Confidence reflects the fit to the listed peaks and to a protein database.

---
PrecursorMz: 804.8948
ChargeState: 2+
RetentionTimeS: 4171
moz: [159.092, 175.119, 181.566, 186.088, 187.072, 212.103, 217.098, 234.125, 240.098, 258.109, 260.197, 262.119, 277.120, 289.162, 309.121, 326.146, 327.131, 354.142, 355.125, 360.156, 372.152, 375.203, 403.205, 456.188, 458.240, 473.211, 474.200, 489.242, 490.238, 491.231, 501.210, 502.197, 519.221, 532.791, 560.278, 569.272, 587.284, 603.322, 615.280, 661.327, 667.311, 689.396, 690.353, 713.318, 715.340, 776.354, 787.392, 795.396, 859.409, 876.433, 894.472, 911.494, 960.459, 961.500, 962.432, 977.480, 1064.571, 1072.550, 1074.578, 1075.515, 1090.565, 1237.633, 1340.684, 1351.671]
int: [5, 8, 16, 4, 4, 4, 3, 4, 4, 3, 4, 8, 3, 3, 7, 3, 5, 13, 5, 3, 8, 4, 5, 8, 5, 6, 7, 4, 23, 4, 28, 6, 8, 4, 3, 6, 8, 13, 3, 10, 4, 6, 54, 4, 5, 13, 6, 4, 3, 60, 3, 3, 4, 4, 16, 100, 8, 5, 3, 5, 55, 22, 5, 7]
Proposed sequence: EGANFLTWSISNNR, probability 99%
Mods: none
Calculated mass: 1607.7692 Da
Intensity explained: 72%
Bond coverage: 12 of 13
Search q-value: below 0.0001
Protein: Kelch repeat-containing protein 3 (KEL3, Q08979)
Order not fixed by the main ion series: E1-G2
Identified fragments: 977.48 y8 | 876.43 y7 | 1090.57 y9 | 690.35 y6 | 501.21 b5-H2O | 490.24 y4 | 1237.63 y10 | 603.32 y5 | 354.14 b4-H2O | 262.12 internal NF | 519.22 b5 | 175.12 y1 | 372.15 b4 | 1351.67 y11 | 502.20 b5-NH3 | 473.21 y4-NH3 | 403.21 y3 | 715.34 b7-H2O | 159.09 immonium W | 355.13 b4-NH3 | 1072.55 y9-H2O | 187.07 b2 | 489.24 y8^2 | 240.10 b3-H2O | 960.46 y8-NH3 | 234.13 internal NF-CO | 186.09 internal AN | 375.20 internal NFL | 258.11 b3 | 289.16 y2 | 615.28 b6-NH3 | 859.41 y7-NH3

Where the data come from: Sampled organism(s): Saccharomyces cerevisiae. Sample details: material: cells; medium: medium lacking leucine and uracil. Peptides were generated by digestion with trypsin. Instrument: Orbitrap Eclipse, HCD.